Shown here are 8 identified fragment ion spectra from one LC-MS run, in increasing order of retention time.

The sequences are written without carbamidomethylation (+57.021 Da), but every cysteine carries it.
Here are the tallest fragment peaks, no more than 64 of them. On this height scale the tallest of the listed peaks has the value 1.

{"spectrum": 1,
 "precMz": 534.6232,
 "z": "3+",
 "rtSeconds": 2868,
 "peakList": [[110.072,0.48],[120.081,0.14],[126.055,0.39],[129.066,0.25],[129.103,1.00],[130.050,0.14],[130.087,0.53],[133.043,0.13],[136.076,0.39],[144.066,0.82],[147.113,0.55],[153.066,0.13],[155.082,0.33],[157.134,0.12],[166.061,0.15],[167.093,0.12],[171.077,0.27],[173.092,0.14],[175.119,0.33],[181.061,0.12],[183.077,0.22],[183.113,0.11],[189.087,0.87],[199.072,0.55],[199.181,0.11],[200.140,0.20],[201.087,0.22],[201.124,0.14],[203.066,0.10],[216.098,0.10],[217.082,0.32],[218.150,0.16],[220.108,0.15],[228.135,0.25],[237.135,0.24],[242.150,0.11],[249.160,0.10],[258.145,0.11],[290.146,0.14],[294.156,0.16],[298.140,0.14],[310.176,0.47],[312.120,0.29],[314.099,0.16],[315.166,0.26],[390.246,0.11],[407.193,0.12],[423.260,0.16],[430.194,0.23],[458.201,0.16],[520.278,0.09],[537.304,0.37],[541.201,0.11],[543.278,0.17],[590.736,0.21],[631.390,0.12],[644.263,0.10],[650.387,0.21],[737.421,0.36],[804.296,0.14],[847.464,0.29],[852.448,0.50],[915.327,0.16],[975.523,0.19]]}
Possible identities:
1. EAEALIQSEQLSKR, 0.90
Calculated mass: 1600.8420 Da
Mass error: +3.6 ppm
Backbone bonds with an ion: 6 of 13
Explained peaks: 173.092 a2, 175.119 y1, 183.077 b2-H2O, 201.087 b2, 312.120 b3-H2O, 390.246 y3, 631.390 y5, 847.464 y7, 975.523 y8

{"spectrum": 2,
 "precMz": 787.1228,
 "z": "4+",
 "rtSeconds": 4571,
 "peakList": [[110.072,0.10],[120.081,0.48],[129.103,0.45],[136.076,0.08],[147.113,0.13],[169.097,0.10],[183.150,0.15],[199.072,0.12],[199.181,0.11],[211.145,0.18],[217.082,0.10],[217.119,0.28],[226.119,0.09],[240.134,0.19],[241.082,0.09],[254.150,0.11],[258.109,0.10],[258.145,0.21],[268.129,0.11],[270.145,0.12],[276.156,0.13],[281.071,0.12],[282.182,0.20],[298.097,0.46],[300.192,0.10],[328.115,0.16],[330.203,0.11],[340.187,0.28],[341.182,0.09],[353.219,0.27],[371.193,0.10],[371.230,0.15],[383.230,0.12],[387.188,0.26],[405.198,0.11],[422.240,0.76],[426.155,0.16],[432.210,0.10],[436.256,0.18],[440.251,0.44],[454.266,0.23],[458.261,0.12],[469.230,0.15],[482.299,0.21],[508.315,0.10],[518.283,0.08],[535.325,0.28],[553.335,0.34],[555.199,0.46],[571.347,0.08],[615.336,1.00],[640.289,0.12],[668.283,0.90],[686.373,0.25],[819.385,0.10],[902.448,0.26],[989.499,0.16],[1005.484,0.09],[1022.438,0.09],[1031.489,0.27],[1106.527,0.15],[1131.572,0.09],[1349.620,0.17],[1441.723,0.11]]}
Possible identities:
1. CHQELPSTSFSSDKTPALQEDTAPLEEK, 0.90
Calculated mass: 3144.4557 Da
Mass error: +2.0 ppm
Backbone bonds with an ion: 12 of 27
Explained peaks: 110.072 imm(H), 120.081 imm(F), 129.103 y1-H2O, 147.113 y1, 258.145 y2-H2O, 270.145 int TPA, 276.156 y2, 282.182 int PAL, 298.097 b2, 340.187 int ELP, 371.193 int QEL, 383.230 int TPAL, 387.188 y3-H2O, 405.198 y3, 426.155 b3, 432.210 int SDKT, 469.230 int PLEE, 518.283 y4, 555.199 b4, 615.336 y5, 640.289 a5, 668.283 b5, 686.373 y6, 902.448 y8, 1022.438 b9-H2O, 1031.489 y9

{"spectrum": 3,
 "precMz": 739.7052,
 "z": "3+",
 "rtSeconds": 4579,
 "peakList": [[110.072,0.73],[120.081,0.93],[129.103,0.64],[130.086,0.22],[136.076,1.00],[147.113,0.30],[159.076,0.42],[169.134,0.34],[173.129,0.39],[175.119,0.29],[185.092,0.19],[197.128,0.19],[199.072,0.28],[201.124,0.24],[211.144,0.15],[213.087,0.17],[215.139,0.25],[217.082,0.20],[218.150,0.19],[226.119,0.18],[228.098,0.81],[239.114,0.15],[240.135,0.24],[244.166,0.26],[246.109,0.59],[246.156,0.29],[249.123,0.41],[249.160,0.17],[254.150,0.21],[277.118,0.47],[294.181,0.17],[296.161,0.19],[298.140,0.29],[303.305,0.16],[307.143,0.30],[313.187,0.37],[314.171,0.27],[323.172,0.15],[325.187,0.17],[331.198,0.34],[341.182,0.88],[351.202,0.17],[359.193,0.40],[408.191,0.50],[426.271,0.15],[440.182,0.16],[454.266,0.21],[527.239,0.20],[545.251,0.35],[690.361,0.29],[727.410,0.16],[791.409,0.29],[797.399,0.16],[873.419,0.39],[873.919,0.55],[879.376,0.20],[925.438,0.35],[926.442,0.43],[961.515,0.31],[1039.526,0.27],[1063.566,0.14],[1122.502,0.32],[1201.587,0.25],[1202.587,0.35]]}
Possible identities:
1. TGSILPPVGSSVGSVNGYHTCK, 0.90
Calculated mass: 2216.0896 Da
Mass error: +1.9 ppm
Backbone bonds with an ion: 10 of 21
Explained peaks: 110.072 imm(H), 129.103 y1-H2O, 130.086 y1-NH3, 136.076 imm(Y), 147.113 y1, 159.076 b2, 228.098 b3-H2O, 246.109 b3, 254.150 int PVG, 294.181 int PPV, 307.143 y2, 331.198 a4, 341.182 b4-H2O, 351.202 int PPVG, 359.193 b4, 408.191 y3, 454.266 b5-H2O, 527.239 y4-H2O, 545.251 y4, 873.419 y17(2+), 873.919 y17(2+) M+1, 879.376 y7, 1122.502 y10

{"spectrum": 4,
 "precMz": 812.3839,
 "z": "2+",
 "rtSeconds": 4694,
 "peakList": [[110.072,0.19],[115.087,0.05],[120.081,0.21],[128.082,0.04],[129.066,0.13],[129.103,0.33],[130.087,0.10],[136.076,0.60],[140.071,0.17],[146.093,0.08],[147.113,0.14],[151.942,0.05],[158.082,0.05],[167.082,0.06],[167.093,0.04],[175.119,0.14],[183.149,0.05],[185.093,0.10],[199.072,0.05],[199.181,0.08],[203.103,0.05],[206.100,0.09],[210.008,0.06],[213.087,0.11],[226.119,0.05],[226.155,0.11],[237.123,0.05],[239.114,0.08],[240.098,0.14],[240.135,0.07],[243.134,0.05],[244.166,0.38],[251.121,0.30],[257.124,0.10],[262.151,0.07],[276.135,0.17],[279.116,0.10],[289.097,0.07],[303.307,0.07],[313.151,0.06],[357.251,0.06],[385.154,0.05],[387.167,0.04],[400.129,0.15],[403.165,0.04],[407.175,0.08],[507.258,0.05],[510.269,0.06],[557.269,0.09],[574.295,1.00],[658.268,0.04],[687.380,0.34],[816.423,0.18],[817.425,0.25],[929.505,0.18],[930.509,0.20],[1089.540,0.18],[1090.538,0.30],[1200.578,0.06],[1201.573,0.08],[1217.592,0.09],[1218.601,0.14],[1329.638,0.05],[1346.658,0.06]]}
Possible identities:
1. MFQQCLELPSQSR, 0.99
Calculated mass: 1622.7545 Da
Mass error: -0.8 ppm
Backbone bonds with an ion: 9 of 12
Explained peaks: 120.081 imm(F), 175.119 y1, 251.121 a2, 262.151 y2, 279.116 b2, 313.151 int PSQ, 385.154 int CLE-H2O, 403.165 int CLE, 407.175 b3, 557.269 y5-NH3, 574.295 y5, 687.380 y6, 816.423 y7, 929.505 y8, 930.509 y8 M+1, 1089.540 y9, 1200.578 y10-NH3, 1201.573 y10-NH3 M+1, 1217.592 y10

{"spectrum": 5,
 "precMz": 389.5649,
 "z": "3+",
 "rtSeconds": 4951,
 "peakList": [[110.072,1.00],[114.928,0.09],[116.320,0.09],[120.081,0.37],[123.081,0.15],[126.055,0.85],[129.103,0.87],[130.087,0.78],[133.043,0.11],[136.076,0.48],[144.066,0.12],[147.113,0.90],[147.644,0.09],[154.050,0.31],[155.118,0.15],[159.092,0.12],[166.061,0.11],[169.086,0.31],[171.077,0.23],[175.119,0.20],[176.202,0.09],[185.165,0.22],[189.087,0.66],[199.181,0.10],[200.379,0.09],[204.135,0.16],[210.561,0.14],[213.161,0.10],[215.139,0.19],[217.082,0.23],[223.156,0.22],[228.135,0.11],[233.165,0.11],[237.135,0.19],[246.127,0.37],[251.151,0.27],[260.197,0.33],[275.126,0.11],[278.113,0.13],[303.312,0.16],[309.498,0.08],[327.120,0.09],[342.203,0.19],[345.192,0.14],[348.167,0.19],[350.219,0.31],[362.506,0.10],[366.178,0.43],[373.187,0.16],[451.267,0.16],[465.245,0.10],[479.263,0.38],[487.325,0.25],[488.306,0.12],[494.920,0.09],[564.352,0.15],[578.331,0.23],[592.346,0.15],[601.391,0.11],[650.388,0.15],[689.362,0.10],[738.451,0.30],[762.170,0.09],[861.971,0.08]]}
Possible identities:
1. SELVHIDIIK, 0.99
Calculated mass: 1165.6707 Da
Mass error: +1.9 ppm
Backbone bonds with an ion: 6 of 9
Explained peaks: 110.072 imm(H), 129.103 y1-H2O, 130.087 y1-NH3, 147.113 y1, 189.087 a2, 217.082 b2, 260.197 y2, 342.203 int ELV, 350.219 int LVH, 366.178 int HID, 465.245 int VHID, 479.263 int ELVH, 488.306 y4, 601.391 y5, 738.451 y6

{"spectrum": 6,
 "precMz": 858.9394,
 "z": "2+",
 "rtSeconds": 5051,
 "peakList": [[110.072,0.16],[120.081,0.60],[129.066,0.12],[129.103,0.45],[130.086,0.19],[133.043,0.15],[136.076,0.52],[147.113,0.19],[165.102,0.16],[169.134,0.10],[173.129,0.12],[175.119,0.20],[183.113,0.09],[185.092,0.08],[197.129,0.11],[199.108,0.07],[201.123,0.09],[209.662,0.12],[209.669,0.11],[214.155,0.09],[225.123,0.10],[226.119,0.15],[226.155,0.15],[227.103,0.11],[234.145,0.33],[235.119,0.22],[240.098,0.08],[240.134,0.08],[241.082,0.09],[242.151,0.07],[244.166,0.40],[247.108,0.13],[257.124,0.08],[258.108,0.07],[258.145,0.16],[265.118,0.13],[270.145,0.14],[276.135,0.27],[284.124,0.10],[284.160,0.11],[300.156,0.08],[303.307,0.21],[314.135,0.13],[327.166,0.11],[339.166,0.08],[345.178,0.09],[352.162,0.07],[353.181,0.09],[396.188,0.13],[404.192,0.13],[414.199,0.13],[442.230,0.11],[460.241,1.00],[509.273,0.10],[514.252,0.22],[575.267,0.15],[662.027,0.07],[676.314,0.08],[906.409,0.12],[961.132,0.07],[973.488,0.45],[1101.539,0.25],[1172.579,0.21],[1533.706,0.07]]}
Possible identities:
1. SGLSSLAGAPSLTDPESK, 0.99
Calculated mass: 1715.8578 Da
Mass error: +3.8 ppm
Backbone bonds with an ion: 10 of 17
Explained peaks: 129.103 y1-H2O, 130.086 y1-NH3, 147.113 y1, 226.119 int GAP, 234.145 y2, 240.134 b3-H2O, 242.151 int LAG, 258.145 b3, 314.135 int TDP, 327.166 b4-H2O, 345.178 b4, 414.199 b5-H2O, 442.230 y4-H2O, 460.241 y4, 514.252 y10-NH3(2+), 575.267 y5, 676.314 y6, 973.488 y9, 1101.539 y11, 1172.579 y12

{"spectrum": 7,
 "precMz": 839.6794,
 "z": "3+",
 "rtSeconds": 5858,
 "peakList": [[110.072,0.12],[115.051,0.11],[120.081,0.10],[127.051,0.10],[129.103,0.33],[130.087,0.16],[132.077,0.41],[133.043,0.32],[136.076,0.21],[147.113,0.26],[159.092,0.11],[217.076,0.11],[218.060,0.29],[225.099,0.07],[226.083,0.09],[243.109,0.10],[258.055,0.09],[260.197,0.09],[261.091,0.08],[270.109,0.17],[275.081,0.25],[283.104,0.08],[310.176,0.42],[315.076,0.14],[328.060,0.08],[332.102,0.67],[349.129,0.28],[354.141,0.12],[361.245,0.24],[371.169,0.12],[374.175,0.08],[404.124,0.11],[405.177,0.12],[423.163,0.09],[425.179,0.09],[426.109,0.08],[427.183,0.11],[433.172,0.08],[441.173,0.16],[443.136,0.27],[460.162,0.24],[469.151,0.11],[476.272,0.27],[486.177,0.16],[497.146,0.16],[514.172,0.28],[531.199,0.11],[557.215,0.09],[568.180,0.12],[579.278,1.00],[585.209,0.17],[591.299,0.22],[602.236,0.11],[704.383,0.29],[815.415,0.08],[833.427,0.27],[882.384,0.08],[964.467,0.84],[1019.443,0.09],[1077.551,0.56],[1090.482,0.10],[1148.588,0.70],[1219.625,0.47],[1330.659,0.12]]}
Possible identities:
1. NCEEDDYTTWLAHSTDPGDYK, 0.90
Calculated mass: 2516.0074 Da
Mass error: +3.6 ppm
Backbone bonds with an ion: 8 of 20
Explained peaks: 110.072 imm(H), 129.103 y1-H2O, 130.087 y1-NH3, 133.043 imm(C(cam)), 136.076 imm(Y), 147.113 y1, 159.092 imm(W), 258.055 b2-NH3, 270.109 int DPG, 275.081 b2, 310.176 y2, 404.124 b3, 433.172 int PGDY, 441.173 int HSTD, 579.278 y5, 882.384 y8, 1019.443 y9, 1090.482 y10

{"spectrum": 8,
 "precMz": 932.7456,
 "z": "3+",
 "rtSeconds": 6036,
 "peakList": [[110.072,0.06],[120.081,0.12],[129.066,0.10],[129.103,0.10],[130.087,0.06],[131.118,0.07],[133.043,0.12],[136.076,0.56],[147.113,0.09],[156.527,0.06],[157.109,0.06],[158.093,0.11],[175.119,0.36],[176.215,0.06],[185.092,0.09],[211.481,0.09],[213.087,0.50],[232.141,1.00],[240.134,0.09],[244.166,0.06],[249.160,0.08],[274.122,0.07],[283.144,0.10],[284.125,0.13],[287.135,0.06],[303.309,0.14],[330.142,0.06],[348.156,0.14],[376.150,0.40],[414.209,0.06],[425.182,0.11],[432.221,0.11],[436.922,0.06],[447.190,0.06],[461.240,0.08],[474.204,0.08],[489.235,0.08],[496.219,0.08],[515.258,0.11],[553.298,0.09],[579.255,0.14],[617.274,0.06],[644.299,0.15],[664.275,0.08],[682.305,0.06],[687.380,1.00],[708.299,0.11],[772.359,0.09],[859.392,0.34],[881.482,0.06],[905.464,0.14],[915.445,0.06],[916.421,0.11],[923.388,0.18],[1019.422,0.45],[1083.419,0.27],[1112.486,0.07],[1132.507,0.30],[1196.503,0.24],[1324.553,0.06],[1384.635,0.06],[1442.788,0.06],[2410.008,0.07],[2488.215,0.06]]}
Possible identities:
1. YFNAGQTCVAPDYILCSQEM[Oxidation]QER, 0.99
Calculated mass: 2795.1989 Da
Mass error: +5.7 ppm
Backbone bonds with an ion: 11 of 22
Explained peaks: 120.081 imm(F), 133.043 imm(C(cam)), 136.076 imm(Y), 157.109 y1-H2O, 158.093 y1-NH3, 175.119 y1, 283.144 a2, 284.125 int APD, 287.135 y2-NH3, 376.150 int PDY, 414.209 y3-H2O, 425.182 b3, 432.221 y3, 447.190 int APDY, 489.235 int PDYI, 496.219 b4, 515.258 y4-CH4SO, 579.255 y4, 644.299 y5-CH4SO, 664.275 b6-NH3, 708.299 y5, 772.359 y6-CH4SO, 859.392 y7-CH4SO, 923.388 y7, 1019.422 y8-CH4SO, 1083.419 y8, 1112.486 b10, 1132.507 y9-CH4SO, 1196.503 y9, 1324.553 b12

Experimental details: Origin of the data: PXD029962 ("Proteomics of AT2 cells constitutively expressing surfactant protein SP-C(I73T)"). The sample analysed here came from Mus musculus. Proteomic comparison of isolated lung alveolar type 2 cells from postnatal day 21 mice. Mice carry the surfactant protein C I73T knock-in mutation, with or without AT2-specific Emc3 deletion, and are compared with controls. The aim is to see how Emc3 loss changes the proteome altered by the mutation. Experimental condition: strain: C57BL/6J; material: isolated lung alveolar type 2 cells; genotype: Sftpc I73T knock-in (I73T/CreERT). Enzyme: trypsin. Instrument: Q Exactive HF (fragmentation by HCD).